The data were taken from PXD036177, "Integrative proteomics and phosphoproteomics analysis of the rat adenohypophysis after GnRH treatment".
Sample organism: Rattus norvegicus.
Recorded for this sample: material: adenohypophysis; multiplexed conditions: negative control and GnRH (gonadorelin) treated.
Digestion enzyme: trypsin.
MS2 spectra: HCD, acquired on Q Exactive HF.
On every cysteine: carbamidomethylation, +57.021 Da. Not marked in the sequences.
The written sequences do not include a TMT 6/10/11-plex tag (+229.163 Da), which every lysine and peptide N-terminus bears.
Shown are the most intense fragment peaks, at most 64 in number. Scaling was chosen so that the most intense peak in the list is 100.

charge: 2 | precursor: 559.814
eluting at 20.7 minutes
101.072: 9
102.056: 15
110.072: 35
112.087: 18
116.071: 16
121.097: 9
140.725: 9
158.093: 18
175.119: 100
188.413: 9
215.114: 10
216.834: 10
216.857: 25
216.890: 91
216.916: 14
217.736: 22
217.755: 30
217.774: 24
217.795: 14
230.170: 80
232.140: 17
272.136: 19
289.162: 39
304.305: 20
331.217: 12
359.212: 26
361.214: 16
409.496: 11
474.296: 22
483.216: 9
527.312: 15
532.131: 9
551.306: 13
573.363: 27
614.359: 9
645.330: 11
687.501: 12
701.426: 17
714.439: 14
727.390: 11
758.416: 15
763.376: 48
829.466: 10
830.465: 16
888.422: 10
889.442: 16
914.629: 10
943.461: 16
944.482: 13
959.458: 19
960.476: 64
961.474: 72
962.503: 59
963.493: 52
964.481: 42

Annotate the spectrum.
y1 = 175.119, y2 = 289.162, y5 = 645.330, y6 = 758.416, b1 = 361.214, b2 = 474.296, b3 = 573.363, b4 = 701.426, b5 = 830.465, y1-NH3 = 158.093, y2-NH3 = 272.136, parent-NH3++ = 551.306, Q immonium = 101.072, E immonium = 102.056, R-NH3 immonium = 112.087, intact tag = 230.170

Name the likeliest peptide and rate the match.
1. MIVQENR	0.98